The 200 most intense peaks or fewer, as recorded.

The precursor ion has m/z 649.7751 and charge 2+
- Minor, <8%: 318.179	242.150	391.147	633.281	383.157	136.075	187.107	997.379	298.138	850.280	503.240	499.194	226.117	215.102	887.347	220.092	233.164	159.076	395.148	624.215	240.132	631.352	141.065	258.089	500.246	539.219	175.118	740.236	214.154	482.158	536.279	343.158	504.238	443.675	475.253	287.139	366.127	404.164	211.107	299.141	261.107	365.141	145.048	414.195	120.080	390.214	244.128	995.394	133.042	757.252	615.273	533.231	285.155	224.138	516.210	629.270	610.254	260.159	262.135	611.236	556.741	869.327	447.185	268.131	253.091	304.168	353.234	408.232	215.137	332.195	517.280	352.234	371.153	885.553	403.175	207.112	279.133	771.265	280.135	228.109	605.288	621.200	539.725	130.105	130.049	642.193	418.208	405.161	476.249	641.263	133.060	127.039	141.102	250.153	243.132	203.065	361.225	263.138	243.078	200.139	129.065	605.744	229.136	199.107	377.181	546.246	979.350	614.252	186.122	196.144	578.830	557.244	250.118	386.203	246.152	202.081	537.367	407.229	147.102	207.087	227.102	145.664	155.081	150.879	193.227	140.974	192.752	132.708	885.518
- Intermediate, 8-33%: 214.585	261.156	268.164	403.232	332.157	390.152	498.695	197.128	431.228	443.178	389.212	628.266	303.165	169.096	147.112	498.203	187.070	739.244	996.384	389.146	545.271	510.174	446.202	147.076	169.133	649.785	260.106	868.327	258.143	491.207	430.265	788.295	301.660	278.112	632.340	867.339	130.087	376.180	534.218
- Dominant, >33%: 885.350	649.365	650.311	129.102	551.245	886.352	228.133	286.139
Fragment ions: y1 (147.112), y2 (262.135), y3 (376.180), y4 (491.207), y5 (628.266), y6 (788.295), y7 (885.350), y7++ (443.178), y9++ (556.741), y10++ (614.252), b2 (187.070), b3 (286.139), b4 (414.195), y1-H2O (129.102), y1-NH3 (130.087), y2-H2O (244.128), y5-H2O (610.254), y5-NH3 (611.236), y6-NH3 (771.265), y7-H2O (867.339), y7-NH3 (868.327), y8-H2O (995.394), y8-NH3 (996.384), y8-H2O++ (498.203), y8-NH3++ (498.695), y10-NH3++ (605.744), b3-H2O (268.131), a2 (159.076), a3 (258.143), a4 (386.203), parent-NH3++ (641.263), internal DVQ (343.158), internal PC(cam)H (395.148), internal HDND (482.158), internal PC(cam)HD (510.174), internal PC(cam)HDN (624.215), internal PC(cam)HDND (739.244), C(cam) immonium (133.042), y1-H2O isotope (130.105), b3 isotope (287.139), y3 isotope (377.181), y7++ isotope (443.675), y8-NH3++ isotope (499.194), y9++ isotope (557.244), y5 isotope (629.270), y7-NH3 isotope (869.327), y7 isotope (886.352), y8-NH3 isotope (997.379)
Possible peptides: {"ADVQPC(cam)HDNDK": "99%"}
Mods: carbamidomethylation on C6
Chemical formula: C51H79N17O21S
Mass error: -0.1 ppm
Matched intensity: 35%
Source protein: Mucin-2 (Fcgbpl1, E9PVG8)
Protein positions: 2455-2465

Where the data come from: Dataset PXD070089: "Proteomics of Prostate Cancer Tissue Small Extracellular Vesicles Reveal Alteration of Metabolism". Sample from Mus musculus. Conditions of this sample: material: prostate tissue small extracellular vesicles; extract: ultracentrifugation with iodixanol density cushion. The digestion used trypsin. The fragmentation method was HCD, and the measurements were made on Q Exactive HF.